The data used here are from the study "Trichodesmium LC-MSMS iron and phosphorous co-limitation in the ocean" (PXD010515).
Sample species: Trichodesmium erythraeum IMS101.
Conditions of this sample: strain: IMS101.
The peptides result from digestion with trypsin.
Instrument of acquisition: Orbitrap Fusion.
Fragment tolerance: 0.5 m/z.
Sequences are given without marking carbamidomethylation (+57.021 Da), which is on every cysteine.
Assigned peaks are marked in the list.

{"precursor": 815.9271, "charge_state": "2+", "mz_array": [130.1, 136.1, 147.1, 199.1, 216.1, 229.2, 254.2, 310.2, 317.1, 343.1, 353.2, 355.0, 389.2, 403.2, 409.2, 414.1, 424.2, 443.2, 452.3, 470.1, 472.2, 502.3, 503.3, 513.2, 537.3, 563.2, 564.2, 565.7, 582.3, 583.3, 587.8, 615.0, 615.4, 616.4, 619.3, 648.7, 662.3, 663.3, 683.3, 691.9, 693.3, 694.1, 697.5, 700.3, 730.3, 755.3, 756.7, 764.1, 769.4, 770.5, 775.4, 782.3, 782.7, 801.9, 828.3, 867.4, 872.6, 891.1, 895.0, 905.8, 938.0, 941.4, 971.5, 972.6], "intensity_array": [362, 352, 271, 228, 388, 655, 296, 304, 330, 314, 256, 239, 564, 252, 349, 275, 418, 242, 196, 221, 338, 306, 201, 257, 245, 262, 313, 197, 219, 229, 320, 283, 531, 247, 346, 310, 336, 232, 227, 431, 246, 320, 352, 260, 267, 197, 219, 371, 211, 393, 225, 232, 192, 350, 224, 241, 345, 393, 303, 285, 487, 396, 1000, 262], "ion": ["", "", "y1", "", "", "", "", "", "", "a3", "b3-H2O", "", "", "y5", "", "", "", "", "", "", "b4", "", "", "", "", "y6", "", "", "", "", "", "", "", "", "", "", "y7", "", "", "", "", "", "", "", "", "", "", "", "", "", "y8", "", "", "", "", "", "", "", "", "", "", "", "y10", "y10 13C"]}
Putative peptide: (+42.01)-ISQTSTPVIVCGAAGK
Reliability: secure, 99%
Also possible: none
Modified residues: acetylation on the N-terminus; Elemental formula: C69H119N19O24S; Calculated mass: 1629.8396 Da; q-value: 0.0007; Protein: 4-hydroxy-tetrahydrodipicolinate reductase (dapB, Q10YI1); Species: Trichodesmium erythraeum; Order not fixed by the main ion series: I1-T4, S5-T6, P7-V8, G12-G15